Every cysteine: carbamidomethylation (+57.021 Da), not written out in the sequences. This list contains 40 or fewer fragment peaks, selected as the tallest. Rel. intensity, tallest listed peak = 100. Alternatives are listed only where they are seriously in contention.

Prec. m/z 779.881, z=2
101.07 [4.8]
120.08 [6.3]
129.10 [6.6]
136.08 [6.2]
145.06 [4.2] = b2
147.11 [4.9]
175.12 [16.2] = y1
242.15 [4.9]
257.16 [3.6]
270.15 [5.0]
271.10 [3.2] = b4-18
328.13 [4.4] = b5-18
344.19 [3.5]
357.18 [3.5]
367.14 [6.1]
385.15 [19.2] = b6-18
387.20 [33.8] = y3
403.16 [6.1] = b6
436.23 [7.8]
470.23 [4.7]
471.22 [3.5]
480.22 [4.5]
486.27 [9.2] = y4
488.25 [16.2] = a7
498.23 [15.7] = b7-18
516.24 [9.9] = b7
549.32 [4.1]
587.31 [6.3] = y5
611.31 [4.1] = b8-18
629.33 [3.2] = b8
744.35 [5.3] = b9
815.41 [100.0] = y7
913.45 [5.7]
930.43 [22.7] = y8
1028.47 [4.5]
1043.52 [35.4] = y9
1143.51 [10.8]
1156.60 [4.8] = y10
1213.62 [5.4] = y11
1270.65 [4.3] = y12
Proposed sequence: SGSGGGILDPMTVPDR - 0.99
Mods: none | Formula: C64H107N19O24S | Intensity explained: 77% | Cleavages seen: 11 of 15 | Observed mass: 1557.747 Da | Residues whose order the peaks leave open: S1-G2, S3-G4, P10-M11, P14-D15

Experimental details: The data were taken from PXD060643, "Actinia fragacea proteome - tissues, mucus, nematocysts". The sample under study is from Actinia fragacea. Recorded for this sample: extract: SDT buffer protein extract, trypsin digest. Cleavage enzyme: trypsin. Instrument: Q Exactive HF; fragmentation: HCD.